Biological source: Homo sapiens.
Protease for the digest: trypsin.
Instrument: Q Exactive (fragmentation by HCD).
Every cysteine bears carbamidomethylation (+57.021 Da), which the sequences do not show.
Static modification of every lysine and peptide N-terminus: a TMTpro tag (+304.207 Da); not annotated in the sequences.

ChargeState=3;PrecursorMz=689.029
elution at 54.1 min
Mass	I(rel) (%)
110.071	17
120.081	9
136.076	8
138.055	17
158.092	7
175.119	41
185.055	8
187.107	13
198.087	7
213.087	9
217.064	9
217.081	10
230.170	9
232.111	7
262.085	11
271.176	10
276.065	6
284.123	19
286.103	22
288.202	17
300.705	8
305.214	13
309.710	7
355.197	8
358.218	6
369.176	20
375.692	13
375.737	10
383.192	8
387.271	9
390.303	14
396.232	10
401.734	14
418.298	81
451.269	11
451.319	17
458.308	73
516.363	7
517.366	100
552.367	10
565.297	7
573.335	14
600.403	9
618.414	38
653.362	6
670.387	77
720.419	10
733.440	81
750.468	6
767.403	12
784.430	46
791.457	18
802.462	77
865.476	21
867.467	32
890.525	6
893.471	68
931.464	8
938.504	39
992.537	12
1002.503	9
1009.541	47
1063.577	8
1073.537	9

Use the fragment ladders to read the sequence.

Precursor (3+) at m/z 689.029: neutral mass 2064.065 Da.

y-ion series, C-terminus onward, starting at 19.018 (water plus a proton):
y1 175.119: +156.101 = R
y2 288.202: +113.083 = L/I
y3 387.271: +99.069 = V
y4 458.308: +71.037 = A
y5 573.335: +115.027 = D
y6 670.387: +97.052 = P
y7 784.430: +114.043 = N
y8 931.464: +147.034 = M(+15.99)
y9 1002.503: +71.039 = A
y10 1073.537: +71.034 = A
Delta mass, final y ion to intact peptide (MH+): 991.54 = an unread stretch

b ions, from the N-terminus, starting at a proton (1.007):
b1 418.298: +417.291 = L/I with the terminal +304.21
b2 517.366: +99.068 = V
b3 618.414: +101.048 = T
b4 733.440: +115.026 = D
b5 893.471: +160.031 = C(+57.02)
b6 992.537: +99.066 = V
b7 1063.577: +71.040 = A

The spectrum matches LVTDCVAAM[Oxidation]NPDAVLR, whose calculated mass is 2064.067 Da. The ladders do not distinguish L from I.

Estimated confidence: 99%
Identified fragments: 158.092 -> y1-NH3 | 175.119 -> y1 | 213.087 -> internal-PD | 217.081 -> internal-TD | 262.085 -> internal-M[Oxidation]N | 271.176 -> y2-NH3 | 276.065 -> internal-DC | 284.123 -> internal-PDA | 288.202 -> y2 | 305.214 -> intact tag | 383.192 -> internal-PDAV | 387.271 -> y3 | 390.303 -> a1 | 418.298 -> b1 | 458.308 -> y4 | 517.366 -> b2 | 573.335 -> y5 | 600.403 -> b3-H2O | 618.414 -> b3 | 653.362 -> y6-NH3 | 670.387 -> y6 | 733.440 -> b4 | 767.403 -> y7-NH3 | 784.430 -> y7 | 865.476 -> a5 | 867.467 -> y8-CH4SO | 893.471 -> b5 | 931.464 -> y8 | 938.504 -> y9-CH4SO | 992.537 -> b6 | 1002.503 -> y9 | 1009.541 -> y10-CH4SO | 1063.577 -> b7 | 1073.537 -> y10